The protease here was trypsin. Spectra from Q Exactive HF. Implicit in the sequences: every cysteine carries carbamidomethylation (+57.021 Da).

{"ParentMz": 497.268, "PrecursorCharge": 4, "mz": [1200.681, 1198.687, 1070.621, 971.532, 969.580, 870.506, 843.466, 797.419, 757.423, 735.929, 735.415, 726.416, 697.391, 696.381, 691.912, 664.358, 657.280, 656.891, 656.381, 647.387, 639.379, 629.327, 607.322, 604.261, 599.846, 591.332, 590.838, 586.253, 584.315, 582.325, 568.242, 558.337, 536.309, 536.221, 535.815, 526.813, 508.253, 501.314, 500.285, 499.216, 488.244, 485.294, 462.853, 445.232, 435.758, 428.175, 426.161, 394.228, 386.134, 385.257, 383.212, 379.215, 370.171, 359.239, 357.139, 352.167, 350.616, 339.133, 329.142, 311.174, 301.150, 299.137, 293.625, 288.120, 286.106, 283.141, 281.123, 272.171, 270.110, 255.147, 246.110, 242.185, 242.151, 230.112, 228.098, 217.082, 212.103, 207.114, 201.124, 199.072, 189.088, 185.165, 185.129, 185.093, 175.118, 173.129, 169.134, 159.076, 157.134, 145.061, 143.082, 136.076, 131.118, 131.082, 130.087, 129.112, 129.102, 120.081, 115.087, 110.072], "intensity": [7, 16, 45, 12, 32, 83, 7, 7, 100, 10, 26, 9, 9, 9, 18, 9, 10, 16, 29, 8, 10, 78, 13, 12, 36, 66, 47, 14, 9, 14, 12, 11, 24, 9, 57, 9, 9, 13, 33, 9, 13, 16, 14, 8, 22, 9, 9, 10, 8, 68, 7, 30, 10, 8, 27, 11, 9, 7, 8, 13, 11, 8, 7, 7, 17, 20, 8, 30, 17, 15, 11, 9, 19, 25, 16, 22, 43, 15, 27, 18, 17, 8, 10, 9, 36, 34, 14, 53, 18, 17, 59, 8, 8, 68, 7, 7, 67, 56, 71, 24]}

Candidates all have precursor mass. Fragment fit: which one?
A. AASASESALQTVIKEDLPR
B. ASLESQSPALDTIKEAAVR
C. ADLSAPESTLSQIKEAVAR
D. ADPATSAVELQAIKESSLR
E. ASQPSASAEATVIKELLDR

Candidate A.

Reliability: 0.99
Matched peaks: {"a2": 115.087, "imm(R)": 129.112, "int(AS-CO)": 131.082, "b2": 143.082, "int(AL-CO)": 157.134, "int(AS)": 159.076, "int(TV-CO)": 173.129, "y1": 175.118, "int(AL)": 185.129, "int(SE-CO)": 189.088, "int(SE-H2O)": 199.072, "int(TV)": 201.124, "b3-H2O": 212.103, "int(SE)": 217.082, "int(SAS-H2O)": 228.098, "b3": 230.112, "int(LQ)": 242.151, "int(IK)": 242.185, "int(SAS)": 246.110, "y2-NH3": 255.147, "int(ASE-H2O)": 270.110, "y2": 272.171, "b4-H2O": 283.141, "int(ASE)": 288.120, "b4": 301.150, "b5-H2O": 370.171, "y6++": 379.215, "y3": 385.257, "y7++": 435.758, "y8++": 485.294, "b6-H2O": 499.216, "y4": 500.285, "y9-H2O++": 526.813, "y9++": 535.815, "b7-H2O": 586.253, "y10-H2O++": 590.838, "y10-NH3++": 591.332, "y10++": 599.846, "b7": 604.261, "y5": 629.327, "y11-H2O++": 647.387, "y11++": 656.381, "b8-H2O": 657.280, "y12++": 691.912, "y13-H2O++": 726.416, "y13++": 735.415, "y6": 757.423, "y15++": 843.466, "y7": 870.506, "y8": 969.580, "y9": 1070.621, "y10": 1198.687}